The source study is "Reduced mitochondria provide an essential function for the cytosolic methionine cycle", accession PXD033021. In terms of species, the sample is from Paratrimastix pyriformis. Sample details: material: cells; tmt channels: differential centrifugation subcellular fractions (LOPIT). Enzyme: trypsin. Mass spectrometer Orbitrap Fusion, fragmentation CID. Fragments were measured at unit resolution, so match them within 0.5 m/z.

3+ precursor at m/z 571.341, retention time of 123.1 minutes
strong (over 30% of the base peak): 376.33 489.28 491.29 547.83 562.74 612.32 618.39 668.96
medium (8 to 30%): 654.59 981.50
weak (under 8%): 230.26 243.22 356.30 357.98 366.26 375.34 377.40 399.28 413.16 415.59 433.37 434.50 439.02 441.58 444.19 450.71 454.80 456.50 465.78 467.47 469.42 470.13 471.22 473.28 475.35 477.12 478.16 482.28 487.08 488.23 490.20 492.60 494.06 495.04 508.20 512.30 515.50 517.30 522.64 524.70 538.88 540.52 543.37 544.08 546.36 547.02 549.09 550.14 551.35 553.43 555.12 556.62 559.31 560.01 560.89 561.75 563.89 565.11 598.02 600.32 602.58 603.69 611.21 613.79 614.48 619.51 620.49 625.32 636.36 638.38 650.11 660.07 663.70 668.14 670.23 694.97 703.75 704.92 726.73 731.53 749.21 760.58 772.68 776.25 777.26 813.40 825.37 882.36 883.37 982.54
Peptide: [+229.1629]-MYTTVGVLELK[+229.1629] 99%
Molecular formula: C73[13C]8H136N14[15N]2O21S
Explained intensity: 58%
Taxon: Paratrimastix pyriformis
Measured neutral mass: 1711.001 Da
What each peak is: 376.33 -> y1, 489.28 -> y2, 618.39 -> y3, 731.53 -> y4, 625.32 -> b3, 825.37 -> b5, 882.36 -> b6, 981.50 -> b7, 491.29 -> b7++, 547.83 -> b8++, 612.32 -> b9++, 668.96 -> b10++, 377.40 -> y1 isotope, 490.20 -> y2 isotope, 619.51 -> y3 isotope, 883.37 -> b6 isotope, 982.54 -> b7 isotope